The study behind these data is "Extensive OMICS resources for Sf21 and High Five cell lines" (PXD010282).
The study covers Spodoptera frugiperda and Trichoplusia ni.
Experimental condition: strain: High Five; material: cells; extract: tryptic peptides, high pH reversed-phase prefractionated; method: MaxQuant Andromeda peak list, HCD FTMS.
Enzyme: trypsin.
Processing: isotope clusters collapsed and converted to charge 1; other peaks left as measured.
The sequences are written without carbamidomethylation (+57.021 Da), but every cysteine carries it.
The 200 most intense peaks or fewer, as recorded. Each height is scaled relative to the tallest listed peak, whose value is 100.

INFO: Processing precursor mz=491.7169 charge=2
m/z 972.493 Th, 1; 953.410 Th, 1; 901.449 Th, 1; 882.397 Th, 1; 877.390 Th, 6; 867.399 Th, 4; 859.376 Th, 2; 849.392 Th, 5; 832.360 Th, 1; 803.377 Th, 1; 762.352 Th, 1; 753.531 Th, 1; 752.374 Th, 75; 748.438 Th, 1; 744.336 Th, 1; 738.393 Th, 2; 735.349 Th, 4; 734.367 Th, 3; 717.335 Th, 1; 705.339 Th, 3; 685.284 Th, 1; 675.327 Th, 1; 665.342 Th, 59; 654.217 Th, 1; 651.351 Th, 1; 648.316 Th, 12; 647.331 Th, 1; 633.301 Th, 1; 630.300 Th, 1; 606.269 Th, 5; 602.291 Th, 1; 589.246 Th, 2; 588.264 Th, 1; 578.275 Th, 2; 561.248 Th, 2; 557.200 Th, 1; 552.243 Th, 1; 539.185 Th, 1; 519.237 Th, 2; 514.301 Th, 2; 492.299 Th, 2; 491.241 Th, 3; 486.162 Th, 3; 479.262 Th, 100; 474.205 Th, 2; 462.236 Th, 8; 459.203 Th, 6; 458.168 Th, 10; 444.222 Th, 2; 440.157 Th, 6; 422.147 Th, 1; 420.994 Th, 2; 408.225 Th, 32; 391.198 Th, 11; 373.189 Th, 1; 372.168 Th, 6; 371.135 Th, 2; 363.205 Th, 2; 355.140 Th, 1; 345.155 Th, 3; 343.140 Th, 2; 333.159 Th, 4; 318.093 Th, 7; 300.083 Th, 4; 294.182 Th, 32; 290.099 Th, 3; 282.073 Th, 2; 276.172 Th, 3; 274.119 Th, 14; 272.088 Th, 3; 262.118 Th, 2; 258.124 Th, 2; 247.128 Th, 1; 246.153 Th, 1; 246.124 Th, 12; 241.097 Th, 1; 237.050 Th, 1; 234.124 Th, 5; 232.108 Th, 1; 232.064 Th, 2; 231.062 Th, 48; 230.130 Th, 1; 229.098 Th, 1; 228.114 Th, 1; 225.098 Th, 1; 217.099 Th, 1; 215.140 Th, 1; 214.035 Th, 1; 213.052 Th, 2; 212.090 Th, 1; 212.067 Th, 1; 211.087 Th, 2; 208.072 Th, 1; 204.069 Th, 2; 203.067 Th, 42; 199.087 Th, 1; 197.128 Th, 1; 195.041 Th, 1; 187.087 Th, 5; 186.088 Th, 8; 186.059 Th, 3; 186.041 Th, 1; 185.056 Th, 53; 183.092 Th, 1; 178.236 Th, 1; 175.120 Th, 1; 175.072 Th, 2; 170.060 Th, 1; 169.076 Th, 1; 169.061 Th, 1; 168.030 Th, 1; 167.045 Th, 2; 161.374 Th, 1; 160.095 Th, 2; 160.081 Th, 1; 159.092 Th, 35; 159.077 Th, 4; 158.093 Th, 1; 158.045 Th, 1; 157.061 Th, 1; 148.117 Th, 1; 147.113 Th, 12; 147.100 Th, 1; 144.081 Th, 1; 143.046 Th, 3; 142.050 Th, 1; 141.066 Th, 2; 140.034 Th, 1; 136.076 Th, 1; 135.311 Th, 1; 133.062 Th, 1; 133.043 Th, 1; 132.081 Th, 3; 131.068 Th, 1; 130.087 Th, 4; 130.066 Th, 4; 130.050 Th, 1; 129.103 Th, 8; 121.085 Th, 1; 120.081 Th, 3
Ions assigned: 120.081 imm(F), 121.085 imm(F) M+1, 129.103 y1-H2O, 130.087 y1-NH3, 147.113 y1, 148.117 y1 M+1, 158.093 int. AN-CO, 159.092 imm(W), 160.095 imm(W) M+1, 186.088 int. AN, 203.067 a2, 204.069 a2 M+1, 213.052 b2-H2O, 230.130 int. WA-CO, 231.062 b2, 232.064 b2 M+1, 234.124 int. NF-CO, 246.124 int. SW-CO, 247.128 int. SW-CO M+1, 258.124 int. WA, 262.118 int. NF, 274.119 int. SW, 276.172 y2-H2O, 290.099 a3, 294.182 y2, 300.083 b3-H2O, 318.093 b3, 333.159 int. ANF, 345.155 int. SWA, 372.168 int. WAN, 391.198 y3-NH3, 408.225 y3, 459.203 int. SWAN, 462.236 y4-NH3, 479.262 y4, 486.162 b4-H2O, 519.237 int. WANF, 557.200 b5-H2O, 648.316 y5-NH3, 665.342 y5, 734.367 y6-H2O, 735.349 y6-NH3, 752.374 y6, 849.392 y7-H2O, 867.399 y7
Best match: DDSWANFK
Certainty: secure
Precursor mass error: +0.0 ppm | Matched intensity: 77% | Bond coverage: 7 of 7 | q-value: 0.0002